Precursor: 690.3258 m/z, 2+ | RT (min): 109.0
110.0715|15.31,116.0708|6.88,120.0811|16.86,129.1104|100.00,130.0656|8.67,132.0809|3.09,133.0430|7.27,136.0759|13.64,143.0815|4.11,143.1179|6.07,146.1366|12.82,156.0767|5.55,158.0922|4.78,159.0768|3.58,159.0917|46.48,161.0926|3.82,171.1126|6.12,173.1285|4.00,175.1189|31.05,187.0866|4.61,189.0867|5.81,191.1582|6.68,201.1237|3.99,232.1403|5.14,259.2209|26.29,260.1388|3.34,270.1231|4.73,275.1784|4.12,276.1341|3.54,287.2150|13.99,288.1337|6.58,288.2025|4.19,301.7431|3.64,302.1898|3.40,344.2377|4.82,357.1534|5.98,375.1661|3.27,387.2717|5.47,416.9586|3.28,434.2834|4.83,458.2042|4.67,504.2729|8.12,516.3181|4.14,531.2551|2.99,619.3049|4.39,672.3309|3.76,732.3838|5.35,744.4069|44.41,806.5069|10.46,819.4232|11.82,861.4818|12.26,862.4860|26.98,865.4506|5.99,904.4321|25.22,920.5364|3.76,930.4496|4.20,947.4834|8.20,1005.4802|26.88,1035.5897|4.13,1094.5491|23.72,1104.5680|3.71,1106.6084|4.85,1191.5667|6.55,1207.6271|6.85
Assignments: y_1 (175.12), y_2 (288.20), y_3 (387.27), y_4 (516.32), y_6 (744.41), y_7 (904.43), y_8 (1005.48), y_9 (1191.57), b_2 (189.09), b_3 (375.17), y_1-NH3 (158.09), b_3-H2O (357.15), b_4-H2O (458.20), a_2 (161.09), imm(C(cam)) (133.04), imm(W) (159.09)
Leading candidate: STWTC[Carbamidomethyl]PMEVLR [very high, 99%]
Elemental formula: C59H94N16O18S2
Calculated mass: 1378.6373 Da
Precursor mass error: -0.2 ppm
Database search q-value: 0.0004
Protein match: Guanine deaminase (GDA, Q9Y2T3)
Species: Homo sapiens
Neutral mass: 1378.637 Da
Cleavage: one end was not made by the enzyme
Residues whose order the peaks leave open: S1-T2, P6-M7

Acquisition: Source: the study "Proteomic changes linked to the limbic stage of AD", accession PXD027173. The sample was taken from Homo sapiens. Recorded for this sample: material: brain tissue, entorhinal cortex; clinical group: Alzheimer's disease (Braak stage III-IV); extract: NAS-d3 chemical acetylation, unenriched peptides (global proteome and acetylome). Digestion was done with trypsin. Instrument used: Q Exactive HF. Fragmentation used: HCD.